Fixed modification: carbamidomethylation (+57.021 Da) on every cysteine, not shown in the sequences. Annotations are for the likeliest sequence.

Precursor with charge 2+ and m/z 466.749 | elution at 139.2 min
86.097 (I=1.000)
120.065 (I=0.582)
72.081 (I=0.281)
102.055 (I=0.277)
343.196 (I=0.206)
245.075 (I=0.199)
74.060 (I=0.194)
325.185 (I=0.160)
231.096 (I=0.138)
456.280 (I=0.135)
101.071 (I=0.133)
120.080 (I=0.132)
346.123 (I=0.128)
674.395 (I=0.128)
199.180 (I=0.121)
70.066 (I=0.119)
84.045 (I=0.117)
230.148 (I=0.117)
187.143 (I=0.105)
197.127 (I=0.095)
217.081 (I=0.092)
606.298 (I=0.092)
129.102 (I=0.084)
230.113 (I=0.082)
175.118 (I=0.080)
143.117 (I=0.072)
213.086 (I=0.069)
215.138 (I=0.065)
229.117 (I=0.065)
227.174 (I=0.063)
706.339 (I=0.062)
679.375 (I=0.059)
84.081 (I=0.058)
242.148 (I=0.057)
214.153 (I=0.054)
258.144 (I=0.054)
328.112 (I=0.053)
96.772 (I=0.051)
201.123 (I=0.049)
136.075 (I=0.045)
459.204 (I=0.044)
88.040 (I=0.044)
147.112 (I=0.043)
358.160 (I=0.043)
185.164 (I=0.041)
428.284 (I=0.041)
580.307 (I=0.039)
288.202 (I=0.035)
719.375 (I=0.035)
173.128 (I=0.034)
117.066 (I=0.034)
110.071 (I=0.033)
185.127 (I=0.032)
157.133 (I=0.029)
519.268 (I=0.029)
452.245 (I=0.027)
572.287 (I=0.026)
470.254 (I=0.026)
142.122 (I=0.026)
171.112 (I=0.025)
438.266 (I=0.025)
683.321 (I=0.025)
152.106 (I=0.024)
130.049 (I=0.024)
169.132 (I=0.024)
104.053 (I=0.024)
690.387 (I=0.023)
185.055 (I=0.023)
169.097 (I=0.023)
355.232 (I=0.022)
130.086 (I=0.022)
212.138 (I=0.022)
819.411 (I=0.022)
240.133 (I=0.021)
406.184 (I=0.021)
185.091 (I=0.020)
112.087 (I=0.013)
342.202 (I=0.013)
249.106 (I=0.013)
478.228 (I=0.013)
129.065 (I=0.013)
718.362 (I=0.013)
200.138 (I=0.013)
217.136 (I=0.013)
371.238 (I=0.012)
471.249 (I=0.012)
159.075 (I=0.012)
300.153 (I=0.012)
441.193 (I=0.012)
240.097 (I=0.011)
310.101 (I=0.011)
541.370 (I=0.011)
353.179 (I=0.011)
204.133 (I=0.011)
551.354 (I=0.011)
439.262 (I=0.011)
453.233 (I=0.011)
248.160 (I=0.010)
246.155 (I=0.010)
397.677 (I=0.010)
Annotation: 74.060 = immonium T; 84.045 = immonium E-H2O; 86.097 = immonium L/I; 88.040 = immonium D; 101.071 = immonium Q; 102.055 = y1-H2O; 120.065 = y1; 187.143 = a2; 197.127 = b2-H2O; 199.180 = internal LL-CO; 201.123 = internal LD-CO; 214.153 = internal QL-CO; 215.138 = b2; 217.081 = internal DE-CO; 227.174 = internal LL; 229.117 = internal LD; 230.113 = internal TQ; 231.096 = y2-H2O; 242.148 = internal QL; 245.075 = internal DE; 249.106 = y2; 325.185 = b3-H2O; 342.202 = internal LLD; 343.196 = b3; 346.123 = y3-H2O; 355.232 = internal QLL; 358.160 = internal LDE; 428.284 = a4; 438.266 = b4-H2O; 456.280 = b4; 459.204 = y4-H2O; 551.354 = b5-H2O; 572.287 = y5-H2O; 718.362 = y6; 819.411 = y7
Top candidate: LTQLLDET
How sure: 99%
Modified residues: none | Elemental formula: C40H69N9O16 | Monoisotopic mass: 931.4862 Da | Backbone bonds with an ion: 6 of 7 | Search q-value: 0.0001

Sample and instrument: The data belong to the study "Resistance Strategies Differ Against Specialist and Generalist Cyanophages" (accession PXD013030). The sample: organism: Synechococcus; treatment: cyanophage infection. The digest was prepared with trypsin. MS/MS on Q Exactive, fragmentation by HCD.